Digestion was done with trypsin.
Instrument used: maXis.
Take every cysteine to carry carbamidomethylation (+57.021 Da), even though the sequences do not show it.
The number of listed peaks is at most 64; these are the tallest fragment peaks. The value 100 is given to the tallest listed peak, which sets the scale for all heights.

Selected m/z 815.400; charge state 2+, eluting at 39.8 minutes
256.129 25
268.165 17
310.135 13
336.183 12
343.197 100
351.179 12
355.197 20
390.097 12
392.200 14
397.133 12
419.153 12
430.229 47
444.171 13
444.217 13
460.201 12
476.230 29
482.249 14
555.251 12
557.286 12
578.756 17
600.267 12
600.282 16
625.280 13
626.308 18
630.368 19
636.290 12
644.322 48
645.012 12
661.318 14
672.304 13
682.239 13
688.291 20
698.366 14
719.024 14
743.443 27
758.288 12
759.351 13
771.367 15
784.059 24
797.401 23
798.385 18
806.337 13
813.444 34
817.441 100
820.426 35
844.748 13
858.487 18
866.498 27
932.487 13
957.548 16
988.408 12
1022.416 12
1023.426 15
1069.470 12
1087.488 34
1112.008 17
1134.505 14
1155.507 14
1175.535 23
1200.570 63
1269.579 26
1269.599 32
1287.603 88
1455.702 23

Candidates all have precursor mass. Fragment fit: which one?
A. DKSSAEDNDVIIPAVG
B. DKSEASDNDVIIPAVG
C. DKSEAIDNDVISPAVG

C, peptide DKSEAIDNDVISPAVG.

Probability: 0.99
Matched peaks: 343.197 y4, 430.229 y5, 460.201 b4, 644.322 b6, 759.351 b7, 988.408 b9, 1087.488 b10, 1200.570 b11, 1287.603 b12, 1455.702 b14, 626.308 b6-H2O, 1069.470 b10-H2O, 1269.599 b12-H2O, 256.129 internal-SPA, 268.165 internal-PAV, 355.197 internal-SPAV, 444.171 internal-DNDV